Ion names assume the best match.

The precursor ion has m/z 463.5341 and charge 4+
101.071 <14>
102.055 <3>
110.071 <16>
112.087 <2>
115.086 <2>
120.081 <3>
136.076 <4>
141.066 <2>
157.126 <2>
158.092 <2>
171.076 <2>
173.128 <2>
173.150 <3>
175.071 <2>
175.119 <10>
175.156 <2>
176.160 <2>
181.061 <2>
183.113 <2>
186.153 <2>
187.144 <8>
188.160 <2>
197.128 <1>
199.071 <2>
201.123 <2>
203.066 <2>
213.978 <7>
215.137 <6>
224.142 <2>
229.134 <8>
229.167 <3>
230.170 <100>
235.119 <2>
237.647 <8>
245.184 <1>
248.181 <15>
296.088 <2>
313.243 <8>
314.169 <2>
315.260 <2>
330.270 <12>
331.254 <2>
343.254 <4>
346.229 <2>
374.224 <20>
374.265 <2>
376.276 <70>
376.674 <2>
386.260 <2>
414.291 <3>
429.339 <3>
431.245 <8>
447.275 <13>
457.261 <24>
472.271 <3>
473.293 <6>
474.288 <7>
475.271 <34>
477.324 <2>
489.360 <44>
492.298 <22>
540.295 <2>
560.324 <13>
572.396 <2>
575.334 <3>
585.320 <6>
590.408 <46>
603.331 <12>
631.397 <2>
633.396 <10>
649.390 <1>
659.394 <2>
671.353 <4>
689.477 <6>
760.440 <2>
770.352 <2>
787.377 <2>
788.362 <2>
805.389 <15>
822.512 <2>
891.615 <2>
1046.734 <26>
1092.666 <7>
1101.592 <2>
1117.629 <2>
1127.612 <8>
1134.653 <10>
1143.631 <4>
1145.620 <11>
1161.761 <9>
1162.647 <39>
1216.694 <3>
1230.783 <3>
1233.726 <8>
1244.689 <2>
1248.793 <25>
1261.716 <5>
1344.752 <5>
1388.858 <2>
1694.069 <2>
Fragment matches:
- 101.071: Q immonium
- 173.128: int VT-CO
- 175.071: int SD-CO
- 183.113: int VT-H2O
- 187.144: int TL-CO
- 197.128: int TL-H2O
- 201.123: int VT
- 203.066: int SD
- 215.137: int TL
- 230.170: whole tag
- 245.184: y2++
- 346.229: a2
- 374.224: b2
- 376.276: y1
- 447.275: a3
- 457.261: b3-H2O
- 473.293: int DK(+229.16)
- 475.271: b3
- 489.360: y2
- 560.324: int SDK(+229.16)
- 572.396: y3-H2O
- 575.334: a4
- 585.320: b4-H2O
- 590.408: y3
- 603.331: b4
- 659.394: int SDK(+229.16)V
- 689.477: y4
- 787.377: b6-H2O
- 788.362: b6-NH3
- 805.389: b6
- 1046.734: y5
- 1134.653: a7
- 1145.620: b7-NH3
- 1161.761: y6
- 1162.647: b7
- 1230.783: y7-H2O
- 1233.726: a8
- 1244.689: b8-NH3
- 1248.793: y7
- 1261.716: b8
- 1344.752: b9-H2O
Plausible peptides:
- (+229.16)-SGTQSDK(+229.16)VTLK(+229.16) - 0.99
PTMs: a TMT 6/10/11-plex tag on the N-terminus, a TMT 6/10/11-plex tag on K7 and a TMT 6/10/11-plex tag on K11 | Elemental formula: C72[13C]12H146N17[15N]3O25 | Monoisotopic mass: 1850.1082 Da | Error: -0.5 ppm | Bonds covered: 9 of 10 | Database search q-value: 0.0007 | Source protein: Vigilin (HDLBP, Q00341) | Residues: 840-850 | Taxon: Homo sapiens | Precursor neutral mass: 1850.107 Da | Order not fixed by the main ion series: S1-G2

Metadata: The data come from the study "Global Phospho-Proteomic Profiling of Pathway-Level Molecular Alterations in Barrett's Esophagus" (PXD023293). Sample origin: Homo sapiens. Sample conditions: material: esophageal biopsy; multiplexed: Barrett's esophagus, paired adjacent normal and non-Barrett's control biopsies. The digesting enzyme was trypsin. The measurements were made on Q Exactive HF-X. Peaks come from MaxQuant's processed lists, in which most multiply charged fragments are given as 1+.